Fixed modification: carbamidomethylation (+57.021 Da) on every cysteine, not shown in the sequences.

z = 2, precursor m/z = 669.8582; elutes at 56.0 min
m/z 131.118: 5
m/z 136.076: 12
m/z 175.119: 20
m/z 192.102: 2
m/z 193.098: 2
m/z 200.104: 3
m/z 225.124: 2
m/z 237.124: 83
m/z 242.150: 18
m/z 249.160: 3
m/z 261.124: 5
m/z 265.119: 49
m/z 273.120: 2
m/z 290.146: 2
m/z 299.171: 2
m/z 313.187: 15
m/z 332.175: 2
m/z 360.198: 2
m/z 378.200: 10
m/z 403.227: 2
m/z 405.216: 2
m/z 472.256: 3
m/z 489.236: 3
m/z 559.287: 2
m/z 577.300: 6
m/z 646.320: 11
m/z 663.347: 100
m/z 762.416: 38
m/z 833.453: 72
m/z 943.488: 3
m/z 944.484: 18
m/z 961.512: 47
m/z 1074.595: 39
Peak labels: 663.35 [y5+] | 237.12 [a2+] | 833.45 [y7+] | 265.12 [b2+] | 961.51 [y8+] | 1074.60 [y9+] | 762.42 [y6+] | 175.12 [y1+] | 944.48 [y8-NH3+] | 242.15 [internal LQ] | 313.19 [internal LQA] | 136.08 [imm(Y)] | 646.32 [y5-NH3+] | 378.20 [b3+] | 577.30 [b5+] | 261.12 [internal PY] | 489.24 [b4-NH3+] | 472.26 [y8-H2O++] | 200.10 [internal QA] | 405.22 [internal YLQ] | 299.17 [internal QAV] | 559.29 [b5-H2O+] | 273.12 [y2-NH3+] | 290.15 [y2+] | 403.23 [y3+] | 332.18 [y5++]
Best hit: TYLQAVPYLDR
Assignment confidence: 99%
Formula: C62H95N15O18 | Intensity explained: 97% | Taxon: Brucella abortus | Observed mass: 1337.702 Da | Order not shown by the fragments: T1-Y2, P7-Y8

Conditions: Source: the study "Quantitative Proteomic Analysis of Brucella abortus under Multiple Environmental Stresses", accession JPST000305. Taxonomy: Brucella abortus. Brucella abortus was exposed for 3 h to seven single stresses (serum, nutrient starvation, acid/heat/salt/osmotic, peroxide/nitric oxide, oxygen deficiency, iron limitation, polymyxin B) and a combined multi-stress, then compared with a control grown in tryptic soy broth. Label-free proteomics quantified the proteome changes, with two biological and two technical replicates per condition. The sample: strain: 104-M; material: cells. The proteins were cleaved with trypsin. MS/MS acquired on Q Exactive.